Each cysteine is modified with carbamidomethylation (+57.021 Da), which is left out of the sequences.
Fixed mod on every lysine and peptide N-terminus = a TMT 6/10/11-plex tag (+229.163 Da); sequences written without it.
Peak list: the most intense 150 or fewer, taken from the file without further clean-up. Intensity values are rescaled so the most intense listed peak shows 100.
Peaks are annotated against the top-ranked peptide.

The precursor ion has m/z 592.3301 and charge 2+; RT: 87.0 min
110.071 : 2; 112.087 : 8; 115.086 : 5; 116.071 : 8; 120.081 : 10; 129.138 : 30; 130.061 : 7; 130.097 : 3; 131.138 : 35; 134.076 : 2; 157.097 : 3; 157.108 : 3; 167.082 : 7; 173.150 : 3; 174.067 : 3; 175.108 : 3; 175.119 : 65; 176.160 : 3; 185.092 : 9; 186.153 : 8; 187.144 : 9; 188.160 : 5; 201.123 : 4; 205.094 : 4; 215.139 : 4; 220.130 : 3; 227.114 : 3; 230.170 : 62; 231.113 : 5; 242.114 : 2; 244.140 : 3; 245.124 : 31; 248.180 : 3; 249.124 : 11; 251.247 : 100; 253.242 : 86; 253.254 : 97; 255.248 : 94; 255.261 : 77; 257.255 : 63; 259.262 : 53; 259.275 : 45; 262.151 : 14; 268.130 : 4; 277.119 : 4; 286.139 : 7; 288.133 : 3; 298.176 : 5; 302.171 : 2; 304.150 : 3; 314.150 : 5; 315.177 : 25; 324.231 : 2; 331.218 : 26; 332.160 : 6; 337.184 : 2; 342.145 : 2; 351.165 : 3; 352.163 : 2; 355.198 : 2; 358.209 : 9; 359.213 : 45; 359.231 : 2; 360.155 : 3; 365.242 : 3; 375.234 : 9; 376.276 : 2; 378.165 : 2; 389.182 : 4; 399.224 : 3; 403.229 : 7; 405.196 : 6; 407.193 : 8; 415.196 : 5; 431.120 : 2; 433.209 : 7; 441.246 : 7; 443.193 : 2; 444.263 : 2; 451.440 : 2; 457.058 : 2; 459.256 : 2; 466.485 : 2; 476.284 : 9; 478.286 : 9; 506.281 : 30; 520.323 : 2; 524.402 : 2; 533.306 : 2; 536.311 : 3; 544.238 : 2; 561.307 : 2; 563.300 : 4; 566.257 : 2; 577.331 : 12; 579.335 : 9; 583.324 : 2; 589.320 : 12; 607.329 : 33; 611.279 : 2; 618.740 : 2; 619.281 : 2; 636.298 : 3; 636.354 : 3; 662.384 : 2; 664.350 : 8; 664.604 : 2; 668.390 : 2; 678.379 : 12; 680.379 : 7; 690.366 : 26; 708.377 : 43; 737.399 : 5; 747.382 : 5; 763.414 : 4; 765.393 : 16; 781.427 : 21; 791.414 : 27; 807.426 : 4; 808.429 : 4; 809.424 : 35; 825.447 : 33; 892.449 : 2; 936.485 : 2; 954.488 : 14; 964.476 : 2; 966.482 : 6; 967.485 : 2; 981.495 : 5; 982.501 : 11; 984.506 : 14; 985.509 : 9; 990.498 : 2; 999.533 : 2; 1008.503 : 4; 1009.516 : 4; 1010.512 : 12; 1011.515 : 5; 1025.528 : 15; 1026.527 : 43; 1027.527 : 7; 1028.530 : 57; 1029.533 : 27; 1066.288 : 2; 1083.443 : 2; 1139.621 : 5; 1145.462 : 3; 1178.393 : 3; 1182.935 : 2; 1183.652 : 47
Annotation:
R-NH3 immonium	112.087
F immonium	120.081
reporter	129.138
reporter	131.138
y1-H2O	157.108
y1	175.119
intact tag	230.170
y2-H2O	244.140
y2-NH3	245.124
y2	262.151
int TTT-H2O	286.139
int TLS	302.171
int TTT	304.150
a1	331.218
y3-NH3	358.209
b1	359.213
y3	375.234
y4-NH3	459.256
y4	476.284
a2	478.286
b2	506.281
y5	577.331
a3	579.335
precursor-H2O++	583.324
b3-H2O	589.320
b3	607.329
y6	678.379
a4	680.379
b4-H2O	690.366
b4	708.377
a5	781.427
b5-H2O	791.414
b5	809.424
y7	825.447
precursor	1183.652
Best hit: EFTTTLSR
Probability: 0.99
Modifications: only the fixed ones
Share of listed intensity explained: 38%
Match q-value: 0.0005
Protein: Hemicentin (MGAL_10B080493, A0A8B6D6P0)
Residues: 1632-1639
Organism: Mytilus galloprovincialis

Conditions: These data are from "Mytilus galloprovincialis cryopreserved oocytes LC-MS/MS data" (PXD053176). Organism of origin: Mytilus galloprovincialis. Protease: trypsin. The experiment used LTQ Orbitrap Elite as its mass spectrometer.